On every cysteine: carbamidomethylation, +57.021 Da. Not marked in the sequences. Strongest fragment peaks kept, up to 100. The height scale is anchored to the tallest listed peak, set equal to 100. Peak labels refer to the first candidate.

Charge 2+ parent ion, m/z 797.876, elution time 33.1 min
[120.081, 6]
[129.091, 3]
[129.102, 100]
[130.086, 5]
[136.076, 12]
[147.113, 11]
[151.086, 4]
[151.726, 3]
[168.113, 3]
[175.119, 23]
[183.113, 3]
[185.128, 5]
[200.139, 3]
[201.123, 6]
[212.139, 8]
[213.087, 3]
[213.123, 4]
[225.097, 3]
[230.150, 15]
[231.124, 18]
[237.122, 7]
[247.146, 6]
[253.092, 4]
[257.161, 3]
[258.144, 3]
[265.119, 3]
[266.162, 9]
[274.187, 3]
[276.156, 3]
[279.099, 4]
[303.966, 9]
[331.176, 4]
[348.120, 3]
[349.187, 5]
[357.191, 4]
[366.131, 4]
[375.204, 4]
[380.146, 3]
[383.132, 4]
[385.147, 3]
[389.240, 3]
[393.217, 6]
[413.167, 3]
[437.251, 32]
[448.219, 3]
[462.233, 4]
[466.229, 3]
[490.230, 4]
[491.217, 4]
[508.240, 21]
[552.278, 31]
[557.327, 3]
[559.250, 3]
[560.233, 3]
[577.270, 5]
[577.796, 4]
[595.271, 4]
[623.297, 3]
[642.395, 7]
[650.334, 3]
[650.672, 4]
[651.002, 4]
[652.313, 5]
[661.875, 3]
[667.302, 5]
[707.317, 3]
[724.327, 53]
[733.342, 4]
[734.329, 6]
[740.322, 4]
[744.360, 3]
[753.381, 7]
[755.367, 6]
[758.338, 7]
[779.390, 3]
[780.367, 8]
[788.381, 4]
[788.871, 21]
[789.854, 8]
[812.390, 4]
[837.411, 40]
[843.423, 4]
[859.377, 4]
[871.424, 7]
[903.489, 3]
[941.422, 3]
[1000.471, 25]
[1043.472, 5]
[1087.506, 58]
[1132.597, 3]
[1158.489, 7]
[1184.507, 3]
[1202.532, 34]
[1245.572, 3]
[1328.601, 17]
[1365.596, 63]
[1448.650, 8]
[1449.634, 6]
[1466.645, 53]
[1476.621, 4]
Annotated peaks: y1 +R 175.119 | y2 +V 274.187 | y3 +Y 437.251 | y4 +D 552.278 | y5 +D 667.302 | y6 +G 724.327 | y7 +L 837.411 | y8 +Y 1000.471 | y9 +S 1087.506 | y10 +D 1202.532 | y11 +Y 1365.596 | y12 +T 1466.645 | b2 +KT 230.150 | b3 +Y 393.217 | b4 +D 508.240 | b5 +S 595.271 | b6 +Y 758.338 | b7 +L 871.424 | b9 +GD 1043.472 | b10 +D 1158.489 | y2-NH3 257.161 | b2-H2O 212.139 | b2-NH3 213.123 | b3-H2O 375.204 | b4-H2O 490.230 | b4-NH3 491.217 | b6-H2O 740.322 | a7 843.423 | precursor-H2O++ 788.871 | internal TY-CO 237.122 | internal TY 265.119 | internal YD 279.099 | internal YDS-H2O 348.120 | internal YDS 366.131 | internal TYD 380.146 | Y immonium 136.076
Potential peptides:
  KTYDSYLGDDYVR: 99%
PTMs: none
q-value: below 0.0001
Organism: Bos taurus
Precursor neutral mass: 1593.737 Da
Order not fixed by the main ion series: none

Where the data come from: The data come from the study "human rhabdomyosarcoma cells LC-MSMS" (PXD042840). The sample material stems from Homo sapiens. Conditions of this sample: run type: blank. The proteins were cleaved with trypsin. Instrument: Q Exactive HF, HCD.